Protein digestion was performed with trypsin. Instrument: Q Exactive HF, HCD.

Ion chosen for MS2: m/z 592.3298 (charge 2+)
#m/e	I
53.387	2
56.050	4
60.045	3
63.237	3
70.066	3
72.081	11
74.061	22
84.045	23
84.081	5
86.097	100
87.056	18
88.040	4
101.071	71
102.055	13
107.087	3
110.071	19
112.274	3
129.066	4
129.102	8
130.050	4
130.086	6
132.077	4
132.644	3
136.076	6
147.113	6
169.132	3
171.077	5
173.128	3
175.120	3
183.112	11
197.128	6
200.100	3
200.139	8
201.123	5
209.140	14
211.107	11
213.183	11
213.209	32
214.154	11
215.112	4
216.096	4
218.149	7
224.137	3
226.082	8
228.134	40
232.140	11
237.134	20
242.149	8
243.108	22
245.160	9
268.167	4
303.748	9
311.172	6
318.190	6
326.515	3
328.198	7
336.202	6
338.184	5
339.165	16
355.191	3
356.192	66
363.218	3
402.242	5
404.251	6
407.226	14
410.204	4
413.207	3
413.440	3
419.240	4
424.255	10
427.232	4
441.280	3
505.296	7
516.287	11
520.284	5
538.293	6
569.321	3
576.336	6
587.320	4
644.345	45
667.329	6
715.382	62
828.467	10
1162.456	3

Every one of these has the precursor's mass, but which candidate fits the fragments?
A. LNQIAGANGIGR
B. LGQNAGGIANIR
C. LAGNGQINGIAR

Best fit: A
Match counts for b and y ions: 10 for A, 3 for B and 5 for C.

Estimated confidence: 99%
Explained peaks:
84.045	imm. Q-NH3
86.097	imm. L/I
87.056	imm. N
101.071	imm. Q
129.066	internal AG
175.120	y1
200.139	a2
211.107	b2-NH3
214.154	internal QI-CO
215.112	y2-NH3
228.134	b2
232.140	y2
242.149	internal QI
243.108	internal NQ
328.198	a3
338.184	b3-H2O
339.165	b3-NH3
356.192	b3
402.242	y4
427.232	internal NQIA
516.287	y5
587.320	y6
644.345	y7
715.382	y8
828.467	y9
Likely co-fragmented peptide: HVVTTENTSDLATSVAK, charge 3, m/z 591.64; its peaks: y1 147.113, y2 218.149, b2 237.134, b3 336.202, y4 404.251, y5 505.296, b5 538.293, y6 576.336